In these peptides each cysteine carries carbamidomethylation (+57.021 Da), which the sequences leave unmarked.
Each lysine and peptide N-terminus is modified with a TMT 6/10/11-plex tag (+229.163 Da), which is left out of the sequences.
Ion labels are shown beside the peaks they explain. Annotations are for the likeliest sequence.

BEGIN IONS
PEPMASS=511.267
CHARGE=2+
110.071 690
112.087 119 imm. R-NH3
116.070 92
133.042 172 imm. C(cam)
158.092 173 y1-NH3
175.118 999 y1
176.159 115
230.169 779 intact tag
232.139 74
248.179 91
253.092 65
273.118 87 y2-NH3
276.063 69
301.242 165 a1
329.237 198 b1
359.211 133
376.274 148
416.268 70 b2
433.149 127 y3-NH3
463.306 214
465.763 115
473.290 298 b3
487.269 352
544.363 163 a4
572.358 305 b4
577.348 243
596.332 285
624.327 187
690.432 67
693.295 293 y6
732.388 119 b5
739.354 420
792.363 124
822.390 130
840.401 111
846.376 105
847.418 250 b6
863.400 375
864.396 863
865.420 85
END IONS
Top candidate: VSGVCDR
Match probability: 99%
Runners-up: nothing close
Mods: only the fixed ones | Molecular formula: C38[13C]4H73N12[15N]O14S | Explained intensity: 46% | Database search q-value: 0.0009 | Source protein: Fibronectin type-III domain-containing protein (NEMVEDRAFT_v1g242265, A7S1W3) | Protein positions: 1185-1191 | Taxon: Nematostella vectensis | Order taken from the database: none

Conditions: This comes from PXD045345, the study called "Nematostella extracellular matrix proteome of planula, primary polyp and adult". The sample was sourced from Nematostella vectensis. Sample conditions: material: decellularized mesoglea (extracellular matrix). Digested with trypsin. MS/MS acquired on Q Exactive.